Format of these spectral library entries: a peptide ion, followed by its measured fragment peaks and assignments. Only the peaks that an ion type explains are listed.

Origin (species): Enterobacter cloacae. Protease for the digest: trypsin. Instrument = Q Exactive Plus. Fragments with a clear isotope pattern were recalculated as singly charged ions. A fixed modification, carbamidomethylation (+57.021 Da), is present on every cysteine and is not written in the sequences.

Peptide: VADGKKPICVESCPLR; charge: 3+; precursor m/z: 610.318
133.043 11 C(cam) immonium
143.119 38 a2
158.093 4 y1-17
171.113 27 b2
175.120 39 y1
368.233 7 y3-17
385.258 17 y3
429.253 6 internal-DGKK
545.289 8 y4
577.301 16 y15^3
632.320 48 y5
743.359 14 y6-18
761.366 55 y6
860.426 25 y7
861.442 12 y7 isotope
865.448 17 y15^2
1020.462 23 y8
1133.534 7 y9
1230.596 100 y10
1358.696 19 y11
1543.818 20 y13
1658.849 35 y14
Confidence: firm

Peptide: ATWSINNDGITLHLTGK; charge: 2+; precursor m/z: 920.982
129.102 9 y1-18
130.086 3 y1-17
145.098 3 a2
147.113 5 y1
155.082 5 b2-18
159.092 76 W immonium
171.114 3 internal-GI
173.093 9 b2
173.129 5 internal-SI-28
186.125 3 y2-18
201.124 3 internal-SI
204.135 13 y2
215.141 4 internal-IT
228.134 3 internal-IN
246.127 3 internal-WS-28
251.152 5 internal-LH
256.108 5 internal-WS-18
274.119 10 internal-WS
288.136 5 internal-TW
305.183 29 y3
341.163 21 b3-18
352.200 7 internal-TLH
359.172 4 b3
400.257 3 y4-18
418.215 4 a4
418.264 18 y4
428.196 36 b4-18
446.207 14 b4
537.317 5 y5-18
541.278 5 b5-18
555.329 33 y5
668.415 13 y6
741.904 6 y14^2
769.461 30 y7
834.946 8 y15^2
939.572 35 y9
1054.594 12 y10
1151.617 3 y11-17
1168.647 16 y11
1264.667 7 y12-18
1265.646 12 y12-17
1266.665 5 y12-17 isotope
1282.680 100 y12
1378.731 5 y13-17
1395.773 14 y13
1423.718 3 b13
1465.790 4 y14-17
1482.798 20 y14
1483.780 11 y14 isotope
1651.844 7 y15-17
Confidence: firm

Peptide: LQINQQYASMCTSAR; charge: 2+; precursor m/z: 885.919
175.119 14 y1
214.155 7 a2
225.124 16 b2-17
228.135 6 internal-IN
242.150 90 b2
333.189 6 y3
355.236 7 b3
356.195 14 internal-QIN
434.238 7 y4
469.278 5 b4
594.269 27 y5
597.338 9 b5
642.779 5 y11-18^2
700.297 5 y12-17^2
725.311 7 y6
812.340 61 y7
877.399 6 parent-17^2
883.380 65 y8
1046.441 100 y9
1157.481 10 y10-17
1160.548 15 b10-17
1174.502 64 y10
1302.563 36 y11
1399.573 13 y12-17
1416.599 73 y12
1529.701 27 y13
1530.684 29 y13 isotope
Confidence: firm